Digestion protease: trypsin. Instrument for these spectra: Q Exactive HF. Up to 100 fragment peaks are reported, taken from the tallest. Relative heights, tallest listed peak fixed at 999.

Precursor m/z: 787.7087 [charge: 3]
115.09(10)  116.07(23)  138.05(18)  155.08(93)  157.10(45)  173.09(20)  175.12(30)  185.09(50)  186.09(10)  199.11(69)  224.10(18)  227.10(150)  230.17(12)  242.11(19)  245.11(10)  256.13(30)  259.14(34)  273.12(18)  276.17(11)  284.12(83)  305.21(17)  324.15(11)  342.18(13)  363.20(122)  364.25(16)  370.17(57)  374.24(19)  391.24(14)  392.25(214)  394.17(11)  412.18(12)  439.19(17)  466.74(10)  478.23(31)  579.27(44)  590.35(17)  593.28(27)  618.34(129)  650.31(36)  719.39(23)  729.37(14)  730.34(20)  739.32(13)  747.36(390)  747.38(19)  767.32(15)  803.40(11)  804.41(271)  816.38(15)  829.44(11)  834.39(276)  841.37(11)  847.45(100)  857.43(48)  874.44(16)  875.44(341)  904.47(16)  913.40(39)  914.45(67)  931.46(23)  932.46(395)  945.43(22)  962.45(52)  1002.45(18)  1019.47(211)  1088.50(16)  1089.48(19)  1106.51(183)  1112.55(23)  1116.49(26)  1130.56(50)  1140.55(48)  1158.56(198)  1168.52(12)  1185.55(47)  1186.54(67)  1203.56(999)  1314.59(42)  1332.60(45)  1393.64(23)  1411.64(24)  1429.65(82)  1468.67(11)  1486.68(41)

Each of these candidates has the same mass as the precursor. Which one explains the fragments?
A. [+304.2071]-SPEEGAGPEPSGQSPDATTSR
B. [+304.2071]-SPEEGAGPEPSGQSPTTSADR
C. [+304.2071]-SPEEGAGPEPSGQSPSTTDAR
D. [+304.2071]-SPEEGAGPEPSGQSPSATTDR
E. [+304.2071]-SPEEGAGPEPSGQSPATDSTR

Option: E; peptide: [+304.2071]-SPEEGAGPEPSGQSPATDSTR.

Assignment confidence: secure
Ions assigned: [(155.08, "GP internal"), (157.10, "PS-CO internal"), (173.09, "AT internal"), (175.12, "y1+"), (185.09, "PS internal"), (186.09, "GQ internal"), (199.11, "PE-CO internal"), (224.10, "PSG-H2O internal"), (227.10, "PE internal"), (242.11, "PSG internal"), (256.13, "SPA internal"), (259.14, "y2-NH3+"), (273.12, "SGQ internal"), (276.17, "y2+"), (284.12, "GPE internal"), (305.21, "tag ion"), (324.15, "PEP internal"), (363.20, "y3+"), (364.25, "a1+"), (370.17, "PSGQ internal"), (392.25, "b1+"), (478.23, "y4+"), (579.27, "y5+"), (590.35, "a3+"), (593.28, "y12-H2O++"), (618.34, "b3+"), (650.31, "y6+"), (719.39, "a4+"), (729.37, "b4-H2O+"), (730.34, "y7-NH3+"), (747.36, "y7+"), (747.38, "b4+"), (804.41, "b5+"), (816.38, "y8-H2O+"), (834.39, "y8+"), (847.45, "a6+"), (857.43, "b6-H2O+"), (875.44, "b6+"), (904.47, "a7+"), (914.45, "b7-H2O+"), (932.46, "b7+"), (945.43, "y9-NH3+"), (962.45, "y9+"), (1002.45, "y10-NH3+"), (1019.47, "y10+"), (1088.50, "y11-H2O+"), (1089.48, "y11-NH3+"), (1106.51, "y11+"), (1130.56, "a9+"), (1140.55, "b9-H2O+"), (1158.56, "b9+"), (1185.55, "y12-H2O+"), (1186.54, "y12-NH3+"), (1203.56, "y12+"), (1314.59, "y13-H2O+"), (1332.60, "y13+"), (1411.64, "y14-H2O+"), (1429.65, "y14+"), (1468.67, "y15-H2O+"), (1486.68, "y15+")]